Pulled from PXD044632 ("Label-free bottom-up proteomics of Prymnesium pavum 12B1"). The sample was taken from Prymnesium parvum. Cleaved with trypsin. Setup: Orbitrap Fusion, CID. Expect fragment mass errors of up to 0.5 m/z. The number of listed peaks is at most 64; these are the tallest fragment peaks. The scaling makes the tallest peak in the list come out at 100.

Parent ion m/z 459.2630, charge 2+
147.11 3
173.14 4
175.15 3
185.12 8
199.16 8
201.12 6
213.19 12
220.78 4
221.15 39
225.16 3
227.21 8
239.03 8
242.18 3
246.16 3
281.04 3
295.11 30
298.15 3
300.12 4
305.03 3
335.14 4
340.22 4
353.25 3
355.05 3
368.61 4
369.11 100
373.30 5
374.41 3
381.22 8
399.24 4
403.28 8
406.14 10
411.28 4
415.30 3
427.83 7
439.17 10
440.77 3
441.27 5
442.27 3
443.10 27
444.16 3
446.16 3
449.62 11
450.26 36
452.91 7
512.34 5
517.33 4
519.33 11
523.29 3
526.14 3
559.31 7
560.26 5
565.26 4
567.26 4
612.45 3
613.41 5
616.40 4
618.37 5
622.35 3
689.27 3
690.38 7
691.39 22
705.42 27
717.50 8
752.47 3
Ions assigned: 175.15 [y1] | 335.14 [y2] | 406.14 [y3] | 519.33 [y4] | 618.37 [y5] | 705.42 [y6] | 213.19 [b2] | 399.24 [b4] | 512.34 [b5] | 381.22 [b4-H2O] | 185.12 [a2] | 450.26 [precursor-H2O++]
Plausible peptides:
1. VLSVLAC(+57.02)R: 0.99
Modified residues: carbamidomethylation on C7
Theoretical neutral mass: 916.5164 Da
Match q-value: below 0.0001
Precursor neutral mass: 916.511 Da